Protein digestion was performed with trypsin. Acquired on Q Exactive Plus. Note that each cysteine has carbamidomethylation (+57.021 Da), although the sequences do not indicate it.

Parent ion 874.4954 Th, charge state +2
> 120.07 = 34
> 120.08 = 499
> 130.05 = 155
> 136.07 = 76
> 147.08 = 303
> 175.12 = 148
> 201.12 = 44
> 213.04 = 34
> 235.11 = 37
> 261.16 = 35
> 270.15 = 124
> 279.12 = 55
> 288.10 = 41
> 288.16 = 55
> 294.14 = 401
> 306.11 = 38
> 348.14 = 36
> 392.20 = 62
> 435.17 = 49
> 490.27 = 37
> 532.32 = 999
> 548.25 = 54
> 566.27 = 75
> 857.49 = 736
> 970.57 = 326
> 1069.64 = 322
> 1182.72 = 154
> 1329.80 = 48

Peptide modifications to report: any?
The answer is no.

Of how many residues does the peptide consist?
Peptide length = 15 residues.

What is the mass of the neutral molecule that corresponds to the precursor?
Using (m/z − 1.00728) × 2, the mass is 1746.976 Da.

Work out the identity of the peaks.
y(1) = 175.12 | y(4) = 532.32 | y(7) = 857.49 | y(8) = 970.57 | y(9) = 1069.64 | y(10) = 1182.72 | y(11) = 1329.80 | b(2) = 201.12 | b(3) = 288.16 | b(5) = 566.27 | b(3)-H2O = 270.15 | b(5)-H2O = 548.25 | internal-FI = 261.16 | internal-MF = 279.12 | internal-SSM-H2O = 288.10 | internal-SSM = 306.11 | internal-MFI = 392.20 | immonium F = 120.08

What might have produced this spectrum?
LSSMFIVIPIDPFIR
Confidence in the match: 0.99

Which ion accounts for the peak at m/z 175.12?
What appears at m/z 175.12 is y(1), namely the last residue (R), charge 1+.